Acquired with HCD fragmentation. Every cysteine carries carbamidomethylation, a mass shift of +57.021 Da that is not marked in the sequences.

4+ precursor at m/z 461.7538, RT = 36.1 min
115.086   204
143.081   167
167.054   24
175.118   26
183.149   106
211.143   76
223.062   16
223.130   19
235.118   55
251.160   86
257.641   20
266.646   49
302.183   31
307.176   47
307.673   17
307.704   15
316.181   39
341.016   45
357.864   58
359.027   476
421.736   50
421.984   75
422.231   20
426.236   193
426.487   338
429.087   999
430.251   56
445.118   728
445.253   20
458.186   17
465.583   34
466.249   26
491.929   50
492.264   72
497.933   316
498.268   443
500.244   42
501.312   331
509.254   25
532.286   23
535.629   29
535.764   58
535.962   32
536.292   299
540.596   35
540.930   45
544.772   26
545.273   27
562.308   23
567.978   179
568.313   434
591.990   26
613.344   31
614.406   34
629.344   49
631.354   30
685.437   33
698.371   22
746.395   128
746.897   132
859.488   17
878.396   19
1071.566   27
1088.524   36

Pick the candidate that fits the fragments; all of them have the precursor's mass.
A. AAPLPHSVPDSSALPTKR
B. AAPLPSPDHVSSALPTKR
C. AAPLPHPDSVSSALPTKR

Answer: A

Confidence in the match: almost certain, 99%
Fragment matches:
175.118: y_1+
501.312: y_4+
251.160: y_4++
307.704: y_5++
685.437: y_6+
859.488: y_8+
430.251: y_8++
1071.566: y_10+
536.292: y_10++
357.864: y_10+++
629.344: y_12++
465.583: y_13+++
746.395: y_14++
497.933: y_14+++
535.629: y_15+++
567.978: y_16+++
426.236: y_16++++
143.081: b_2+
421.736: y_8-NH3++
115.086: a_2+
445.253: PLPH internal
458.186: PDSSA internal
532.286: PLPHS internal
631.354: PLPHSV internal
426.487: y_16++++ iso1
498.268: y_14+++ iso1
535.962: y_15+++ iso1
746.897: y_14++ iso1